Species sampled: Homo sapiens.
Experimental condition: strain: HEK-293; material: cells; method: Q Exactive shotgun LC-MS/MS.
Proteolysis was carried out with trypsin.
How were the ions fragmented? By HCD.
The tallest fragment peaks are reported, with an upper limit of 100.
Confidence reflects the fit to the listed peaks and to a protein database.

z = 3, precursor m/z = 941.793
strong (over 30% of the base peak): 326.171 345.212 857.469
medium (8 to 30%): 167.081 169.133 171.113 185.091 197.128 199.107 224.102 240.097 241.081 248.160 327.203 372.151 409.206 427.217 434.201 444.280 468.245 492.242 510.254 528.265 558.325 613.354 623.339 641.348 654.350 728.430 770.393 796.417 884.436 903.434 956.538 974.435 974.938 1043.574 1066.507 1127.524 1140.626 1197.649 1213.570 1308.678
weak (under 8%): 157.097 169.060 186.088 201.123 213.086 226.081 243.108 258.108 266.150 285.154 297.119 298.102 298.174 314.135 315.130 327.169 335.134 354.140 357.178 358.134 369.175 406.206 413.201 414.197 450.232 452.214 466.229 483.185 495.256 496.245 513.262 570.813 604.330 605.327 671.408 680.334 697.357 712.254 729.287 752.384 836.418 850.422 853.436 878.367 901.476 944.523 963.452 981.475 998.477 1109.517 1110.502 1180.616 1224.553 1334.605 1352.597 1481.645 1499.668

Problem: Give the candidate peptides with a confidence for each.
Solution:
1. PVETTLENNEGGQEQGPSVEGLNVPTK: 99%

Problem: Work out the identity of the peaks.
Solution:
| m/z | ion |
|---|---|
| 157.097 | PS-CO internal |
| 167.081 | PS-H2O internal |
| 169.133 | a2 |
| 171.113 | GL internal |
| 185.091 | PS internal |
| 186.088 | GQ internal |
| 197.128 | b2 |
| 199.107 | PT internal |
| 240.097 | QE-H2O internal |
| 243.108 | GGQ internal |
| 248.160 | y2 |
| 258.108 | QE internal |
| 285.154 | GLN internal |
| 297.119 | GQE-H2O internal |
| 298.174 | a3 |
| 315.130 | GQE internal |
| 326.171 | b3 |
| 327.203 | y3-H2O |
| 345.212 | y3 |
| 357.178 | LEN internal |
| 358.134 | ENN internal |
| 372.151 | EGGQ internal |
| 409.206 | b4-H2O |
| 413.201 | PSVE internal |
| 414.197 | EGLN internal |
| 427.217 | b4 |
| 444.280 | y4 |
| 510.254 | b5-H2O |
| 528.265 | b5 |
| 558.325 | y5 |
| 570.813 | y11++ |
| 613.354 | a6 |
| 623.339 | b6-H2O |
| 641.348 | b6 |
| 654.350 | y13-H2O++ |
| 671.408 | y6 |
| 728.430 | y7 |
| 752.384 | b7-H2O |
| 770.393 | b7 |
| 857.469 | y8 |
| 884.436 | b8 |
| 956.538 | y9 |
| 998.477 | b9 |
| 1043.574 | y10 |
| 1109.517 | b10-H2O |
| 1110.502 | b10-NH3 |
| 1127.524 | b10 |
| 1140.626 | y11 |
| 1180.616 | y12-NH3 |
| 1197.649 | y12 |
| 1308.678 | y13-NH3 |
| 1352.597 | b13-NH3 |
| 1481.645 | b14-NH3 |

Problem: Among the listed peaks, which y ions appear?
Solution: y2, y3, y4, y5, y6, y7, y8, y9, y10, y11 and y12.

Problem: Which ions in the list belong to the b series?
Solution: b2, b3, b4, b5, b6, b7, b8, b9 and b10.

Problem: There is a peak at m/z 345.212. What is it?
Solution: At m/z 345.212: y3, corresponding to the last 3 residues (PTK), charge 1+.

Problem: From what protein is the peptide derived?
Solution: ADP-ribosylation factor GTPase-activating protein 3 (ARFGAP3, Q9NP61), residues 179 to 205.